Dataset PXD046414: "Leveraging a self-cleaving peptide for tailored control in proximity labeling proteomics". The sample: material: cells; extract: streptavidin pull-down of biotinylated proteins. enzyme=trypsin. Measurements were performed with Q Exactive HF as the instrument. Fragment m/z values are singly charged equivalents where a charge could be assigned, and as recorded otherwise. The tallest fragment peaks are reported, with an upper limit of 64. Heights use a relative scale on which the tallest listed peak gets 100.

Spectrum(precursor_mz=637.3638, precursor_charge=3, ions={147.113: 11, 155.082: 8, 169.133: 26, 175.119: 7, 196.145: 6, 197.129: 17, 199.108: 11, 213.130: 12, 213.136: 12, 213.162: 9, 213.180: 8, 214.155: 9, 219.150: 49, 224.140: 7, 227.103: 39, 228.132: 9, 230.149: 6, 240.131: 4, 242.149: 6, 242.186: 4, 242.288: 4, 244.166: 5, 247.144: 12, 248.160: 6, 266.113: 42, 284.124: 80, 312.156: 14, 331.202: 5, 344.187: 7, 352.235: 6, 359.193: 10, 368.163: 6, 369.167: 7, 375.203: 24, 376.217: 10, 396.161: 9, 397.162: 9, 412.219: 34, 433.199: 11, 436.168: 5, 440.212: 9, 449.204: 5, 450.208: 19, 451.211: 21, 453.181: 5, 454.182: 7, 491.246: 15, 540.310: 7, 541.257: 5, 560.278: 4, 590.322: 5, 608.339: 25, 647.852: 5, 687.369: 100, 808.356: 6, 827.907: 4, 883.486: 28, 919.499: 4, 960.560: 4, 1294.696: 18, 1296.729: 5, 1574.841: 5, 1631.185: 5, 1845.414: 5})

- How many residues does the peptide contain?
  17 residues.

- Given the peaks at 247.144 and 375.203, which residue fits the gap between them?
  For a gap of 128.059, the match is glutamine (Q), with residue mass 128.059.

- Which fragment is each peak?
  y6+: 687.369
PGE internal: 284.124
a2+: 219.150
PGE-H2O internal: 266.113
KPGE internal: 412.219
y8+: 883.486
PGEKPV internal: 608.339
b3+: 375.203
y12+: 1294.696
y4+: 491.246
PVD internal: 312.156
b2+: 247.144
y1+: 147.113
y3+: 376.217
y3-NH3+: 359.193
PVDQ internal: 440.212
y6++: 344.187
y2+: 248.160
y2-H2O+: 230.149
PVDQT internal: 541.257
y12++: 647.852

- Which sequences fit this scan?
  FVQLKPGEKPVPVDQTK 0.99

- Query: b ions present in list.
  b2 and b3.

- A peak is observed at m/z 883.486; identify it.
  Identity of m/z 883.486: y8+ - the last 8 residues (PVPVDQTK), charge 1+.